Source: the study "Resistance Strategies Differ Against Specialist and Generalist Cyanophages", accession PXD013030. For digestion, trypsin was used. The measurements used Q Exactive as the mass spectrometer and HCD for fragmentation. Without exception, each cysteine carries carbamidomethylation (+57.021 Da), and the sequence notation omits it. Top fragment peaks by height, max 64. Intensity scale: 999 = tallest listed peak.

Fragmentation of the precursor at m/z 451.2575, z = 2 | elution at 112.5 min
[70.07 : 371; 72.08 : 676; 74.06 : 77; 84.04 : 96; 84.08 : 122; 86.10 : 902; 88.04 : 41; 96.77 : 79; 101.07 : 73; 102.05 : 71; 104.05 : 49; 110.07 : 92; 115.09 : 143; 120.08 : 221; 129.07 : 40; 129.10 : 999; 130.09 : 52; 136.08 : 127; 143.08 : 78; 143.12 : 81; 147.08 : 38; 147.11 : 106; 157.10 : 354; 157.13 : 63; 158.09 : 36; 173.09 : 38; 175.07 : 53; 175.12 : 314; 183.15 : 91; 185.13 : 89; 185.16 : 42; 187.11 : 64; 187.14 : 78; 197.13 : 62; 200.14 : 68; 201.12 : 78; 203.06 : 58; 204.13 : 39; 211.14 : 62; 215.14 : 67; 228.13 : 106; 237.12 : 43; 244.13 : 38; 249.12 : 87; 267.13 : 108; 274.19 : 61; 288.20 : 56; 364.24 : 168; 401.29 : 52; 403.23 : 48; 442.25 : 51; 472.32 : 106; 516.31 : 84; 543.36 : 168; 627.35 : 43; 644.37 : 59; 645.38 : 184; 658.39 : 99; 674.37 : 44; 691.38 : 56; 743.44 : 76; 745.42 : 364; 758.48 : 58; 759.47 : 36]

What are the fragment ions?
175.12 -> y1 +R, 288.20 -> y2 +L, 401.29 -> y3 +L, 472.32 -> y4 +A, 543.36 -> y5 +A, 658.39 -> y6 +D, 745.42 -> y7 +S, 157.10 -> b2 +GV, 244.13 -> b3 +S, 158.09 -> y1-NH3, 129.10 -> a2, 442.25 -> prec-H2O^2+, 115.09 -> internal AA-CO, 143.08 -> internal AA, 157.13 -> internal AL-CO, 175.07 -> internal SD-CO, 185.13 -> internal AL, 187.11 -> internal VS, 203.06 -> internal SD, 72.08 -> immonium V, 86.10 -> immonium L/I, 88.04 -> immonium D

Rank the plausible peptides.
GVSDAALLR
P(correct): 0.99
Lower-ranked matches: nothing close

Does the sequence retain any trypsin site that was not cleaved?
Count: 0.

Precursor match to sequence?
Theoretical m/z = 451.2587, thus error = -2.7 ppm.